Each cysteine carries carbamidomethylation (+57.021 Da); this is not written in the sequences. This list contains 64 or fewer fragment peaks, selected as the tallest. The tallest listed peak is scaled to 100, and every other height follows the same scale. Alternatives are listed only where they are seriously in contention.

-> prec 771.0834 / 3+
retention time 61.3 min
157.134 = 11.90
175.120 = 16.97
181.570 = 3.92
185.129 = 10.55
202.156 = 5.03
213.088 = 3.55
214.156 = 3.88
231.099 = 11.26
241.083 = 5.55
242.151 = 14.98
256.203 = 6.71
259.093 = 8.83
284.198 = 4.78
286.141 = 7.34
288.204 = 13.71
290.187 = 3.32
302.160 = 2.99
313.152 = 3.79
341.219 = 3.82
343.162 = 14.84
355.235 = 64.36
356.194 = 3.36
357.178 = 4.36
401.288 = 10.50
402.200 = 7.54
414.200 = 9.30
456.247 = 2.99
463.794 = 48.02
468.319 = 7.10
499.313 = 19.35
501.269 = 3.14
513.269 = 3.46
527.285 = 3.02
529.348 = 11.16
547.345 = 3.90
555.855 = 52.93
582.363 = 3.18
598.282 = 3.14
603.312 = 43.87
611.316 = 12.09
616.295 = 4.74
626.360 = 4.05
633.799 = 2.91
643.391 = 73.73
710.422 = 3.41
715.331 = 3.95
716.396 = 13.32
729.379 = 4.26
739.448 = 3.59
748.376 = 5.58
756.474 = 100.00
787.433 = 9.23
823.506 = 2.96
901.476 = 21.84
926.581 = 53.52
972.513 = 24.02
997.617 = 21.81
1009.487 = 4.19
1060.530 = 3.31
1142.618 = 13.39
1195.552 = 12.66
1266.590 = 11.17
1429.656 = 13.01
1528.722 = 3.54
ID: TTQAVDIINGGVK[+42.0106]ANALPETTR - 0.99
Chemical formula: C98H167N29O35
Calculated mass: 2310.2179 Da
Precursor error: +4.5 ppm
Share of listed intensity explained: 19%
Cleavages seen: 11 of 21
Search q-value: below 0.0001
Protein match: Carboxypeptidase S (CPS1, P27614)
Protein positions: 391-412
Species: Saccharomyces cerevisiae
Peak identities:
| m/z | ion |
|---|---|
| 175.120 | y1+ |
| 603.312 | y5+ |
| 302.160 | y5++ |
| 716.396 | y6+ |
| 787.433 | y7+ |
| 901.476 | y8+ |
| 972.513 | y9+ |
| 1142.618 | y10+ |
| 402.200 | b4+ |
| 501.269 | b5+ |
| 616.295 | b6+ |
| 729.379 | b7+ |
| 313.152 | b3-H2O+ |
| 598.282 | b6-H2O+ |

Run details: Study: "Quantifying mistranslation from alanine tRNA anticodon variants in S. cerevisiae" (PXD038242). Organism(s): Saccharomyces cerevisiae. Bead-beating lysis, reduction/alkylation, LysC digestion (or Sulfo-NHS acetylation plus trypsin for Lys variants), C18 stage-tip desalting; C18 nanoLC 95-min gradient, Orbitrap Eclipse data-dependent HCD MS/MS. Recorded for this sample: material: cells; medium: medium lacking leucine and uracil. Digested with trypsin. The measurements used Orbitrap Eclipse as the mass spectrometer and HCD for fragmentation.